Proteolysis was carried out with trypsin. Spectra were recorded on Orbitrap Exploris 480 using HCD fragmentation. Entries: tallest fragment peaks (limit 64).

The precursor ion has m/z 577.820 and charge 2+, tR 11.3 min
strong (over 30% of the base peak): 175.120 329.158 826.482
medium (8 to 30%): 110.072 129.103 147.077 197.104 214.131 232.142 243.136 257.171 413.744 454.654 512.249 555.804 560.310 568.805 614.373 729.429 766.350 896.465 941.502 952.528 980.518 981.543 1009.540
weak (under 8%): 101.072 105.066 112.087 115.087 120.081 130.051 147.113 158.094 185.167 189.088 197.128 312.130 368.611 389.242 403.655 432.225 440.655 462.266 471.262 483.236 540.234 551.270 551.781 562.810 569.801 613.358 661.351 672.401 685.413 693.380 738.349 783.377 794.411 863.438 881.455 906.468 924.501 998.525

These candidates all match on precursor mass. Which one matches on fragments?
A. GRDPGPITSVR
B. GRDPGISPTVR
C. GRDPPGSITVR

Option A, GRDPGPITSVR.

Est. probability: 99%
Ion assignments: R-NH3 immonium 112.09, y1-NH3+ 158.09, y1+ 175.12, internal TS 189.09, b2-NH3+ 197.10, b2+ 214.13, b3-NH3+ 312.13, b3+ 329.16, y8++ 413.74, b9-H2O++ 432.23, y4+ 462.27, y9++ 471.26, b5+ 483.24, precursor-H2O++ 568.81, y6+ 672.40, b7+ 693.38, y7+ 729.43, b8+ 794.41, y8+ 826.48, b9-H2O+ 863.44, b9+ 881.46, y9+ 941.50, a10+ 952.53, b10+ 980.52